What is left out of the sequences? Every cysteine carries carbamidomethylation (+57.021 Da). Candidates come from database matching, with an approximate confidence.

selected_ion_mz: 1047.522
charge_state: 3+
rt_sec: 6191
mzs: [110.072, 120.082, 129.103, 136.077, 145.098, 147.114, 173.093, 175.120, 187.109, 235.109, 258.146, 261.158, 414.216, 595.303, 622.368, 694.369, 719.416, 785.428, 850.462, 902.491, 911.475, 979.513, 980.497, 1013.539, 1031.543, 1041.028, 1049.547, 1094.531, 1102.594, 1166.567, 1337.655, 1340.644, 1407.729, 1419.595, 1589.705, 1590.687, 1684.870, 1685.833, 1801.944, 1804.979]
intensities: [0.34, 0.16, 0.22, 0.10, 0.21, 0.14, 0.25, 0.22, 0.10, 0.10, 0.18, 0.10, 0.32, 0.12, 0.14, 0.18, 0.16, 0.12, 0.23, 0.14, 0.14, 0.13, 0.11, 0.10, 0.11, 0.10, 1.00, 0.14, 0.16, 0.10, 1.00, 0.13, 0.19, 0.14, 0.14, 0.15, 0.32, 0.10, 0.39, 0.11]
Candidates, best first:
1) QFKGDNVDQNDPNALETQLIDYPLHQK - possible
Annotated peaks:
- 110.072: imm(H)
- 120.082: imm(F)
- 129.103: y1-H2O
- 136.077: imm(Y)
- 147.114: y1
- 258.146: y2-NH3
- 622.368: y5
- 785.428: y6
- 1013.539: y8
- 1340.644: y23 2+

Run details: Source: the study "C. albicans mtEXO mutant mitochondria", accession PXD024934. Sample species: Candida albicans. Recorded for this sample: material: isolated mitochondria; extract: FASP trypsin digest. Enzyme used for proteolysis: trypsin. Spectra from LTQ Orbitrap Elite, fragmentation method HCD.